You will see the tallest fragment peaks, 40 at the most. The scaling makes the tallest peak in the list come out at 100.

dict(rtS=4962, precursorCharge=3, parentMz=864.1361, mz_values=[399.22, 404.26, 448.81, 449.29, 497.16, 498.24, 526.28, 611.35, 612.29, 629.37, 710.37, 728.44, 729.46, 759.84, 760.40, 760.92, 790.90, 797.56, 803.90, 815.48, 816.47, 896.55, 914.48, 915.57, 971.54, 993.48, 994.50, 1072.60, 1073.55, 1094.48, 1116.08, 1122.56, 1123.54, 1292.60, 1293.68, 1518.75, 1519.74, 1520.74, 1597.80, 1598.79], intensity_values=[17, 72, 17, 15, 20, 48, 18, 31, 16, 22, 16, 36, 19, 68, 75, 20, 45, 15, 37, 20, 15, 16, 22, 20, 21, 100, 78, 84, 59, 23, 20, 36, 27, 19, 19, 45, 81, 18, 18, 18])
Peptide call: [TMTpro]-VPGAVSVGTPEGLEPWVIHGER
Probability correct: 99%
Chemical formula: C111[13C]7H185N29[15N]2O34
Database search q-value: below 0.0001
Protein: ADP-ribose pyrophosphatase (KY5_4389c, A0A291QD30)
Residues: 67-88
Taxon: Streptomyces formicae
Observed mass: 2589.386 Da
Stretches of unproven order: P2-A4, P10-E11, G12-L13, G20-R22
Identified fragments: 993.48 y8 | 1072.60 b9 | 994.50 y8 M+1 | 404.26 b1 | 759.84 y13++ | 1073.55 b9 M+1 | 498.24 y4 | 1518.75 y13 | 728.44 b5 | 1122.56 y9 | 611.35 y5 | 1123.54 y9 M+1 | 1094.48 y21++ | 629.37 b4 | 914.48 b7 | 971.54 b8 | 1116.08 b19++ | 815.48 b6 | 497.16 y8++ | 729.46 b5 M+1 | 1293.68 y11 M+1 | 1292.60 y11 | 1597.80 b14 | 1598.79 b14 M+1 | 448.81 y7++ | 710.37 y6 | 612.29 y5 M+1 | 896.55 y7 or b7-H2O | 797.56 b6-H2O

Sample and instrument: The sample comes from Streptomyces formicae. Recorded for this sample: material: whole-cell biomass; medium: SFM agar; time: 5 days growth. The peptides result from digestion with trypsin. Spectra were recorded on Orbitrap Eclipse using CID fragmentation. MS2 resolution: low (0.5 m/z tolerance).